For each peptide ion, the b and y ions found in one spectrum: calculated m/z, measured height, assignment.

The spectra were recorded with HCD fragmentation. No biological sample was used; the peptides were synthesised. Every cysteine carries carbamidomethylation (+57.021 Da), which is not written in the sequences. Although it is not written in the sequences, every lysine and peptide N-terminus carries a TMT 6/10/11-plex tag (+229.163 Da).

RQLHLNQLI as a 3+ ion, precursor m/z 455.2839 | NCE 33
132.1019 110 y1+
245.1860 30 y2+
382.7401 240 b4++
439.2821 180 b5++
496.3036 849 b6++
560.3329 999 b7++
616.8749 80 b8++
764.4729 20 b4+
991.5999 10 b6+

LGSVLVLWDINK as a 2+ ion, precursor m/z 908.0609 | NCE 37
343.2543 330 b1+
376.2757 619 y1+
400.2757 180 b2+
487.3078 549 b3+
490.3187 490 y2+
586.3762 739 b4+
603.4027 749 y3+
699.4603 999 b5+
718.4297 360 y4+
798.5287 919 b6+
904.5090 450 y5+
911.6127 500 b7+
1017.5930 440 y6+
1097.6920 70 b8+
1116.6615 230 y7+
1212.7190 330 b9+
1229.7455 180 y8+
1325.8031 60 b10+
1328.8140 50 y9+
1415.8459 30 y10+
1439.8459 30 b11+
1472.8674 120 y11+

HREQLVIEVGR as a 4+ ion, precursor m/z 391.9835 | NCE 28
166.1080 20 y3++
175.1190 60 y1+
232.1404 210 y2+
260.8153 30 b4+++
287.1714 10 y5++
298.5100 20 b5+++
326.6901 20 b3++
331.2088 320 y3+
390.7193 270 b4++
447.2614 739 b5++
460.2514 380 y4+
496.7956 999 b6++
553.3376 280 b7++
573.3355 160 y5+
617.8589 160 b8++
893.5154 10 b5+
992.5839 10 b6+

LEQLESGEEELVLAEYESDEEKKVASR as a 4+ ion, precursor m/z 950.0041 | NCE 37
175.1190 70 y1+
262.1510 30 y2+
333.1881 40 y3+
343.2543 60 b1+
432.2565 30 y4+
468.9573 100 y8+++
472.2969 120 b2+
536.3104 10 y10+++
573.8898 100 y6++
600.3555 330 b3+
633.6790 40 y12+++
638.4111 60 y7++
676.6932 20 y13+++
700.3722 80 y14+++
702.9324 330 y8++
713.4395 420 b4+
738.0669 130 y15+++
760.4459 40 y9++
771.0897 70 y16+++
789.5144 30 y5+
803.9619 190 y10++
808.7844 40 y17+++
842.4821 759 b5+
868.4832 150 y11++
929.5141 330 b6+
986.5356 230 b7+
1014.5361 450 y13++
1050.0547 939 y14++
1106.5967 999 y15++
1115.5781 350 b8+
1146.7723 20 y6+
1156.1309 500 y16++
1212.6730 180 y17++
1244.6207 170 b9+
1277.1942 80 y18++
1341.7156 50 y19++
1373.6633 370 b10+
1404.8575 20 y8+
1434.7476 20 y21++
1478.2635 20 y22++
1486.7474 110 b11+
1585.8158 30 b12+
1606.9165 20 y10+

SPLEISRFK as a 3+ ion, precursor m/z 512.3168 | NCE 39
262.1757 30 y2++
317.2022 579 b1+
340.2263 20 y3++
376.2757 440 y1+
383.7423 50 y4++
414.2550 40 b2+
440.2843 779 y5++
504.8056 40 y6++
506.8031 290 b7++
523.3442 679 y2+
527.3391 390 b3+
561.3477 50 y7++
580.3373 40 b8++
609.8740 889 y8++
656.3817 999 b4+
766.4773 30 y4+
769.4657 120 b5+
856.4977 40 b6+
879.5613 20 y5+
1008.6039 20 y6+
1218.7407 20 y8+

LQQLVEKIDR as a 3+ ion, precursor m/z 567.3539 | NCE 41
175.1190 999 y1+
290.1459 60 y2+
343.2543 320 b1+
380.7476 110 y4++
403.2299 40 y3+
445.2689 30 y5++
471.3128 370 b2+
494.8031 40 y6++
551.3451 40 y7++
599.3714 460 b3+
615.3744 50 y8++
649.4158 100 b7++
679.4037 120 y9++
705.9579 30 b8++
712.4555 240 b4+
760.4879 50 y4+
763.4713 240 b9++
811.5239 110 b5+
889.5305 80 y5+
940.5665 100 b6+
988.5989 110 y6+
1101.6830 70 y7+
1229.7415 40 y8+
1357.8000 20 y9+

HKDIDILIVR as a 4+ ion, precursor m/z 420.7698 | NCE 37
175.1190 180 y1+
184.1182 60 b1++
274.1874 130 y2+
280.5095 200 b3+++
318.2042 10 b4+++
356.5465 80 b5+++
362.7471 60 b2++
367.2291 30 b1+
387.2714 340 y3+
420.2606 559 b3++
476.8026 70 b4++
500.3555 230 y4+
534.3161 999 b5++
590.8582 60 b6++
613.4396 50 y5+
728.4665 30 y6+

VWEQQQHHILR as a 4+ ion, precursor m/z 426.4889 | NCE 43
175.1190 669 y1+
269.6766 110 y4++
288.2030 370 y2+
329.2386 999 b1+
338.2061 110 y5++
401.2871 400 y3+
515.3179 350 b2+
538.3460 609 y4+
644.3605 130 b3+
675.4049 220 y5+
803.4635 50 y6+
931.5220 20 y7+

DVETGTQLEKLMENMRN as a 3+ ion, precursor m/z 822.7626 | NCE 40
133.0608 70 y1+
289.1619 60 y2+
345.1971 999 b1+
420.2024 100 y3+
444.2656 250 b2+
534.2453 80 y4+
573.3082 370 b3+
632.8388 100 y8++
663.2879 40 y5+
674.3558 140 b4+
731.3773 140 b5+
780.4377 140 b10++
794.3284 80 y6+
832.4250 140 b6+
836.9797 120 b11++
902.4999 100 b12++
907.4124 80 y7+
960.4836 190 b7+
967.0212 80 b13++
1024.0427 80 b14++
1073.5676 80 b8+
1202.6102 120 b9+

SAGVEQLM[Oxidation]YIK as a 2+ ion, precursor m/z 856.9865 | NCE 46
317.2022 589 b1+
376.2757 569 y1+
388.2393 440 b2+
445.2608 999 b3+
489.3598 200 y2+
544.3292 569 b4+
652.4232 150 y3+
673.3718 749 b5+
801.4304 609 b6+
914.5145 150 b7+

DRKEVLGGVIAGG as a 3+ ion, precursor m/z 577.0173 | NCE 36
133.0608 210 y2+
204.0979 130 y3+
317.1819 10 y4+
345.1971 20 b1+
494.3030 30 b4++
543.8372 20 b5++
600.3793 20 b6++
628.8900 30 b7++
657.4007 509 b8++
692.9273 589 y12++
706.9349 999 b9++
763.4769 300 b10++
798.9955 60 b11++